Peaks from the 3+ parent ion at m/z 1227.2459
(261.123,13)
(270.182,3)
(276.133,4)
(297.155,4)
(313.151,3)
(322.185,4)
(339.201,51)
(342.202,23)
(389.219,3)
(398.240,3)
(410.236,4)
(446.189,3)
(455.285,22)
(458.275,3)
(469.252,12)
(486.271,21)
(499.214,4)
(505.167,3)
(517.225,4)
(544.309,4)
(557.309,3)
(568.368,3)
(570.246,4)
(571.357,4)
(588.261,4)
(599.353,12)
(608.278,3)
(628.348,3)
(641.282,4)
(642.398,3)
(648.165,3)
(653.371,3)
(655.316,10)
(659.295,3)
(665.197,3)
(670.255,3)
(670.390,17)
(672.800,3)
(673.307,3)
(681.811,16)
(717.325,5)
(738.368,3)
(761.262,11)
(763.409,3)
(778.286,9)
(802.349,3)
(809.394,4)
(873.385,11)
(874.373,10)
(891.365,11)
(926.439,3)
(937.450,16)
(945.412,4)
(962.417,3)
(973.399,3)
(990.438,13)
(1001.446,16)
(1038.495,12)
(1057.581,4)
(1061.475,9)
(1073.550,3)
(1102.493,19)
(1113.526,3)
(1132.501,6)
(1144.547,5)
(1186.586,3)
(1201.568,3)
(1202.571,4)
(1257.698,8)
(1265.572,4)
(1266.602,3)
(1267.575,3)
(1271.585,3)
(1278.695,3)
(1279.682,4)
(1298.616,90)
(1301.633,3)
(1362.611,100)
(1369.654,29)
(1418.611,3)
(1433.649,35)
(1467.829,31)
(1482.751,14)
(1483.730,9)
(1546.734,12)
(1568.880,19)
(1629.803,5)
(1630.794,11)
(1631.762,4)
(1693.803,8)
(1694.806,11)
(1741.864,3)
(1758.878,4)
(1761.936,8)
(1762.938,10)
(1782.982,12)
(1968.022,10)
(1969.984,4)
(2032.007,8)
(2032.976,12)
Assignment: GAM(ox)DNC(cam)IIVAATASDAAPLQFLAPYTGAAM(ox)GEFFR [0.99]
PTMs: oxidation on M3, carbamidomethylation on C6 and oxidation on M30
Molecular formula: C162H247N41O51S3
Calculated monoisotopic mass: 3678.7157 Da
Bonds covered: 20 of 34
Observed mass: 3678.716 Da
Peak annotations:
y2	322.185
int. PLQ	339.201
int. LQF	389.219
int. APLQ	410.236
y3	469.252
int. C(cam)IIV	486.271
b5	505.167
int. PLQFL	599.353
b6-NH3	648.165
y5	655.316
b6	665.197
int. PLQFLA	670.390
y12-H2O++	672.800
y12-NH3++	673.307
y12++	681.811
y13++	717.325
b7-NH3	761.262
b7	778.286
y6	802.349
y7-CH4SO	809.394
y7	873.385
b8	891.365
b9-CH4SO	926.439
y9-CH4SO	937.450
b9-NH3	973.399
b9	990.438
y9	1001.446
y10-CH4SO	1038.495
b10	1061.475
y10	1102.493
b11	1132.501
y11	1265.572
y12-CH4SO	1298.616
y25-NH3++	1301.633
y12	1362.611
y13-CH4SO	1369.654
y13	1433.649
y14	1546.734
y15-CH4SO	1629.803
y15	1693.803
y15 isotope	1694.806
y18	2032.007

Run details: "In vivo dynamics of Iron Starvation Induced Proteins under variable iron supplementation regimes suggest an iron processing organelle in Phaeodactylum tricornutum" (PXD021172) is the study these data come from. Organism of origin: Phaeodactylum tricornutum. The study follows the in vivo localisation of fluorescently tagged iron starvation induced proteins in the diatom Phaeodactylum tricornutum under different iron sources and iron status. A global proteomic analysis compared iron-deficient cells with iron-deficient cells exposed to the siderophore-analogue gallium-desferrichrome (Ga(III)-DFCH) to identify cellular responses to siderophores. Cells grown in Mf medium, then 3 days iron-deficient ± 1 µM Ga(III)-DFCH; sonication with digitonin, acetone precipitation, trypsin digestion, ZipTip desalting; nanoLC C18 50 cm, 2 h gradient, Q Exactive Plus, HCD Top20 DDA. Sample conditions: material: cells. Proteins were digested with trypsin. The data come from Q Exactive Plus.